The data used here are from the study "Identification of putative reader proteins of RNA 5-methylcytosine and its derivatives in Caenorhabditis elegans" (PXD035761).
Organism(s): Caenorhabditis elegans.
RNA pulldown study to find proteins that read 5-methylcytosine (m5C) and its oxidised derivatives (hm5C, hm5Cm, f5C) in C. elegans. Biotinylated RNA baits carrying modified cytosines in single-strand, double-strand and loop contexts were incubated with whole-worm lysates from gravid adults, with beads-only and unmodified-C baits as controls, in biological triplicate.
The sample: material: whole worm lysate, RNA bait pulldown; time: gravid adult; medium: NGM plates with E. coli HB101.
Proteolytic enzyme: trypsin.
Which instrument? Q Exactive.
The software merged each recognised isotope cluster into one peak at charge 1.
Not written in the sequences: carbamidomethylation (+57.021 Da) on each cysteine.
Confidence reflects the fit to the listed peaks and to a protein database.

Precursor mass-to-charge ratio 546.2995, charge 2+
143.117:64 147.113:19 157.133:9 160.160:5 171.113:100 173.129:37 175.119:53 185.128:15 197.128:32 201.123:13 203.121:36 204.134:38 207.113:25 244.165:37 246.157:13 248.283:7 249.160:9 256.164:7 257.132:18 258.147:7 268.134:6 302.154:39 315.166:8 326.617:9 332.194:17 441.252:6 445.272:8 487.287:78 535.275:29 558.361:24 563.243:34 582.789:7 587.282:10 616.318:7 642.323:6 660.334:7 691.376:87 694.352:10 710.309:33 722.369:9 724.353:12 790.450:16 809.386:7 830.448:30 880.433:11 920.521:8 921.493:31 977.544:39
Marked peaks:
- 143.117: a2
- 147.113: y1
- 171.113: b2
- 204.134: y2
- 302.154: b3
- 487.287: y5
- 691.376: y7
- 790.450: y8
- 921.493: y9
ID: VAMVGFPSVGK (confident, 99%)
Elemental formula: C50H82N12O13S; Intensity explained: 42%; Bonds covered: 6 of 10; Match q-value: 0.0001; Source protein: Uncharacterized GTP-binding protein C02F5.3 (C02F5.3, P34280); Location: 65-75; Taxon: Caenorhabditis elegans; Observed mass: 1090.584 Da